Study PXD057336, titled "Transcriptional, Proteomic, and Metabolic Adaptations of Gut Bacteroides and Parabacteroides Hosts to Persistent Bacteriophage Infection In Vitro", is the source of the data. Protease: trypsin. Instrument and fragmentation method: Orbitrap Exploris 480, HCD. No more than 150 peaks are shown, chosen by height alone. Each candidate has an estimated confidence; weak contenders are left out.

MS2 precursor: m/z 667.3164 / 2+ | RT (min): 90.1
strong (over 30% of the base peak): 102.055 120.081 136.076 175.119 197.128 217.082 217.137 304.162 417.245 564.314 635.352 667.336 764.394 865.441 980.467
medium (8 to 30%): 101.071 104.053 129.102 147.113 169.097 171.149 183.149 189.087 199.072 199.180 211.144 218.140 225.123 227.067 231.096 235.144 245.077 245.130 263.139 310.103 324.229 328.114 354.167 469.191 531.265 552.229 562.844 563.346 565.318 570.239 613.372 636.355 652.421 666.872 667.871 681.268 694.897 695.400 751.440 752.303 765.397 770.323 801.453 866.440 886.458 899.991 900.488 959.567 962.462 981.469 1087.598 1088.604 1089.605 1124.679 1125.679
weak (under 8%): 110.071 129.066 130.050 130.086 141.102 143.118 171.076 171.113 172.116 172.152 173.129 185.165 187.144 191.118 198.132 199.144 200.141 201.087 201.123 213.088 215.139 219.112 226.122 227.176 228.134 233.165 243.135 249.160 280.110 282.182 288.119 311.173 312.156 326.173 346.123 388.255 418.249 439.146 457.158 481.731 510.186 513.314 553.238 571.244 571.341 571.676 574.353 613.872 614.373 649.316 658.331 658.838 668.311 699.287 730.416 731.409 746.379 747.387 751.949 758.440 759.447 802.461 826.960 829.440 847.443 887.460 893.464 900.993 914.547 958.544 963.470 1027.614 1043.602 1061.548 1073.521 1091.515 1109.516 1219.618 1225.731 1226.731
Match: (pyro)-QIEDTEAFIER (confidence 0.99)
Modifications: cyclisation to pyroglutamate on the N-terminus; Theoretical neutral mass: 1332.6198 Da; Share of listed intensity explained: 54%; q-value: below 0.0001; Order taken from the database: Q1-I2
Matched peaks: 635.35 (y5), 764.39 (y6), 564.31 (y4), 197.13 (a2), 865.44 (y7), 417.25 (y3), 980.47 (y8), 304.16 (y2), 102.06 (Imm-E), 175.12 (y1), 217.08 (int(DT)), 120.08 (Imm-F), 570.24 (b5), 225.12 (b2), 636.36 (y5 iso1), 552.23 (b5-18), 765.40 (y6 iso1), 681.27 (b6-18), 328.11 (int(EDT-18)), 245.08 (int(ED)), 981.47 (y8 iso1), 866.44 (y7 iso1), 189.09 (int(DT-28)), 565.32 (y4 iso1), 354.17 (b3), 962.46 (y8-18), 469.19 (b4), 227.07 (int(ED-18)), 199.07 (int(DT-18)), 770.32 (b7), 101.07 (Imm-Q), 752.30 (b7-18), 231.10 (int(TE)), 418.25 (y3 iso1), 346.12 (int(EDT)), 191.12 (int(AF-28)), 215.14 (int(IE-28)), 481.73 (y8-18^2), 746.38 (y6-18), 1109.52 (y9), 699.29 (b6), 963.47 (y8-18 iso1), 243.14 (int(IE)), 213.09 (int(TE-18)), 201.09 (int(EA)), 571.24 (b5 iso1), 326.17 (a3), 747.39 (y6-18 iso1), 198.13 (a2 iso1), 219.11 (int(AF))